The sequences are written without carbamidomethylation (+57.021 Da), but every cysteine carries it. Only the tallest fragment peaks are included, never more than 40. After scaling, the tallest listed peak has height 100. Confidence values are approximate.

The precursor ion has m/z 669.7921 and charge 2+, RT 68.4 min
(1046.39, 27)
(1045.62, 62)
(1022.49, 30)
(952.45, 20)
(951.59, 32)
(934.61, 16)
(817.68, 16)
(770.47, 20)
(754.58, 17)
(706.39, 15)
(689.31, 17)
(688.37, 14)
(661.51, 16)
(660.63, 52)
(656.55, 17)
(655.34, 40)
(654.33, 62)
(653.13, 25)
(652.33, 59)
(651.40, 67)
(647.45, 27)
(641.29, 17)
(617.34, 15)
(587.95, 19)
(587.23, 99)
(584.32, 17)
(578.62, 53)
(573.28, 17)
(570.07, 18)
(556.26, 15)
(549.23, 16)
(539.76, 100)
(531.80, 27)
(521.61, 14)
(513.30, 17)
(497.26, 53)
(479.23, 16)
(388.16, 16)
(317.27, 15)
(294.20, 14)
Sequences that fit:
#1 MGQAGGMHFQQF, probability 0.99
Modified residues: none
Molecular formula: C58H83N17O16S2
Error: +3.8 ppm
Share of listed intensity explained: 25%
Bond coverage: 5 of 11
Protein's organism: Myxococcus xanthus
Stretches of unproven order: M1-Q3, G5-M7, F9-Q10, Q11-F12
Explained peaks: b10 at 1045.62; p-H2O^2 at 660.63; y8 at 951.59; y9 at 1022.49; y8 M+1 at 952.45; b8 at 770.47; b4 at 388.16; y8-NH3 at 934.61; b3 at 317.27; y5 at 706.39; y2 at 294.20; y5-H2O at 688.37

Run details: This sample is of Myxococcus xanthus DK 1622 origin. Recorded for this sample: strain: DK1622; material: colony cells from interaction zone; medium: CTT agar (1.5%); pairing: wild type with wild type (non-boundary); genotype: wild type. Proteins were subjected to digestion with trypsin. Spectra were acquired by CID fragmentation; the instrument was LTQ Orbitrap Velos. The fragment scans are low resolution (about ±0.5 m/z).